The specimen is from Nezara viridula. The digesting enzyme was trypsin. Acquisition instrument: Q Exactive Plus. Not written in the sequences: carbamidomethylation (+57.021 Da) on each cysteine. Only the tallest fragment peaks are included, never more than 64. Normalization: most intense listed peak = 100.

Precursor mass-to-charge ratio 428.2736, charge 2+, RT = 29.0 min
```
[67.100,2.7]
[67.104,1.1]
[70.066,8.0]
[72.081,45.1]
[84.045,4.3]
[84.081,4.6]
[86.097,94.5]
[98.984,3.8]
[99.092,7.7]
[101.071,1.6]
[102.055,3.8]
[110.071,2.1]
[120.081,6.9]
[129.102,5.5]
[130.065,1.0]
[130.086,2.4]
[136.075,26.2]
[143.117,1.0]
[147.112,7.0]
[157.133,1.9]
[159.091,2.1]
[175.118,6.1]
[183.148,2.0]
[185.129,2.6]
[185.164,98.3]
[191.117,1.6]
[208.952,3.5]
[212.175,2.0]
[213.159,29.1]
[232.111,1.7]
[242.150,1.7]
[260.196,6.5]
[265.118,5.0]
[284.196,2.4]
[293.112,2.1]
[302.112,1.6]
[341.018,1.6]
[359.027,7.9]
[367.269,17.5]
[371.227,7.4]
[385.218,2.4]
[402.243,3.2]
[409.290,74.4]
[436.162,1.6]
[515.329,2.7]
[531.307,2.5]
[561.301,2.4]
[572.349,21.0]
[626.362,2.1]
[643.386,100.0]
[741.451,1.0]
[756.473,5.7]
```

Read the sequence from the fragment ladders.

Precursor (2+) at m/z 428.2736: neutral mass 854.533 Da.

From a start of water plus a proton (19.018), the y ions read from the C-terminal end:
y1 175.118: +156.100 = R
y3 402.243: +227.125 = possibly A + R, or L/I + N, or Q + V
y4 515.329: +113.086 = L/I
y5 572.349: +57.020 = G
y6 643.386: +71.037 = A
y7 756.473: +113.087 = L/I
What is left from the last y ion to MH+: 99.07 = V

Take a proton (1.007) as the start and read the b series from the N-terminus:
b2 213.159: +212.152 = possibly L/I + V
b3 284.196: +71.037 = A

Result: VLAGL<gap 227.125>R, incomplete where a mass is shown. Any L could be I.

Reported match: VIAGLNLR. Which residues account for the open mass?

The gap of 227.125 is NL, calculated 227.127.
The peptide's calculated mass is 854.534 Da.

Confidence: secure, 99%
Ion assignments: 72.08: Imm-V, 86.10: Imm-L/I, 157.13: int IA-28, 175.12: y1, 185.13: int IA, 185.16: a2, 213.16: b2, 242.15: int IAG, 284.20: b3, 385.22: y3-17, 402.24: y3, 515.33: y4, 572.35: y5, 626.36: y6-17, 643.39: y6, 756.47: y7